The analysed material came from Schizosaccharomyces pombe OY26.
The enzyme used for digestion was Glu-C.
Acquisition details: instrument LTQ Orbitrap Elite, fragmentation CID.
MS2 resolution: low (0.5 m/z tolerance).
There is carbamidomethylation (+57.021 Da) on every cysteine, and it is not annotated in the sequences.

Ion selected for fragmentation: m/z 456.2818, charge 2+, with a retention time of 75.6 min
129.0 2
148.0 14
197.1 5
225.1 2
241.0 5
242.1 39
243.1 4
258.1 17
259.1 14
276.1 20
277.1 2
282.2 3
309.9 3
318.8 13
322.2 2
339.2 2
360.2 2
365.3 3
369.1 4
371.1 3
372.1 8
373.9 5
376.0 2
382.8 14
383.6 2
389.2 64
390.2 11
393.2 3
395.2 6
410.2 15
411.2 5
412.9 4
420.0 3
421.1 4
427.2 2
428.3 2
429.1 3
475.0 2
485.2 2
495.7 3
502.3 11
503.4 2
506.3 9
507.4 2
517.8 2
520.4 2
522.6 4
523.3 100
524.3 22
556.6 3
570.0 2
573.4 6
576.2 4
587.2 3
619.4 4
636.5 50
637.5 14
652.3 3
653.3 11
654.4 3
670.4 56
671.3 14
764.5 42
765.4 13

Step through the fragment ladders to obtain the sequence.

The neutral mass of the precursor (m/z 456.2818, 2+) is 910.549 Da.

The y ladder begins at 19.018 (water plus a proton) and is read from the C-terminus:
y1 148.0: +129.0 = E
y2 276.1: +128.1 = K/Q
y3 389.2: +113.1 = L/I
y4 502.3: +113.1 = L/I
y5 573.4: +71.1 = A
y6 670.4: +97.0 = P
Subtracting the last y ion from MH+: 241.2 = a gap, perhaps K/Q + L/I

The b ladder begins at 1.007 (a proton) and is read from the N-terminus:
b2 242.1: +241.1 = a gap, perhaps K/Q + L/I
b3 339.2: +97.1 = P
b4 410.2: +71.0 = A
b5 523.3: +113.1 = L/I
b6 636.5: +113.2 = L/I
b7 764.5: +128.0 = K/Q
Going from the last b ion to the whole peptide (MH+ minus water): 129.0 = E

These singly charged ions give only part of the sequence: (241.1 Da)PALL(K/Q)E. Read L as L or I.

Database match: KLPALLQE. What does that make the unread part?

KL accounts for the 241.1 gap (calc. 241.179).
Peptide mass: 910.549 Da (calculated).

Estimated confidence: 99%
Peak annotations: y(1) = 148.0 | b(2)-NH3 = 225.1 | b(2) = 242.1 | y(2)-H2O = 258.1 | y(2) = 276.1 | b(6)++ = 318.8 | b(3)-NH3 = 322.2 | b(3) = 339.2 | y(3)-NH3 = 372.1 | b(7)++ = 382.8 | y(3) = 389.2 | y(3) isotope = 390.2 | b(4)-NH3 = 393.2 | b(4) = 410.2 | b(4) isotope = 411.2 | y(4)-NH3 = 485.2 | y(4) = 502.3 | y(4) isotope = 503.4 | b(5)-NH3 = 506.3 | b(5)-NH3 isotope = 507.4 | b(5) = 523.3 | b(5) isotope = 524.3 | y(5) = 573.4 | b(6)-NH3 = 619.4 | b(6) = 636.5 | b(6) isotope = 637.5 | y(6)-H2O = 652.3 | y(6)-NH3 = 653.3 | y(6)-NH3 isotope = 654.4 | y(6) = 670.4 | y(6) isotope = 671.3 | b(7) = 764.5